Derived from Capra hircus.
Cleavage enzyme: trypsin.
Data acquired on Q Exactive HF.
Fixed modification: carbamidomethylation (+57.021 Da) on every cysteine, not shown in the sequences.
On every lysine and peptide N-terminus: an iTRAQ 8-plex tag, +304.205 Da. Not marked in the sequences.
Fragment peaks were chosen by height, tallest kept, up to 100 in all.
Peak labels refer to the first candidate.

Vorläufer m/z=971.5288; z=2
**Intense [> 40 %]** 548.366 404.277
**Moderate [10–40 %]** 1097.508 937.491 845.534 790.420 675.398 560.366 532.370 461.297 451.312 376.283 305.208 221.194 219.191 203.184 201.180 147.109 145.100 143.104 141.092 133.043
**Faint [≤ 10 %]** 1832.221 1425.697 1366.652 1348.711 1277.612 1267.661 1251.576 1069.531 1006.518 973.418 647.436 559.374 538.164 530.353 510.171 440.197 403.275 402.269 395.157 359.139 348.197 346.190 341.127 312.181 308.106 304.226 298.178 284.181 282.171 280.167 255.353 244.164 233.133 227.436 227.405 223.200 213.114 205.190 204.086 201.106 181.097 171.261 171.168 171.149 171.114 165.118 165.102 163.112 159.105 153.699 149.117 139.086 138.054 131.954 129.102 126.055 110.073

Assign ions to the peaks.
y1 +K at 451.312, y2 +P at 548.366, y3 +V at 647.436, y5 +PT at 845.534, y8 +DFC at 1267.661, b1 +V at 404.277, b2 +G at 461.297, b3 +V at 560.366, b4 +N(deam) at 675.398, b5 +D at 790.420, b6 +F at 937.491, b7 +C at 1097.508, y2-H2O at 530.353, b9-H2O at 1277.612, a1 at 376.283, a3 at 532.370, FC internal at 308.106, immonium C(cam) at 133.043, whole tag at 305.208

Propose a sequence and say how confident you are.
  VGVN(deam)DFCPTVPK | confident, 99%

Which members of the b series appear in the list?
b1, b2, b3, b4, b5, b6 and b7.

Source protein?
Asporin (ASPN, A0A452ESI2), residues 317 to 328 (shared; other genes: 1).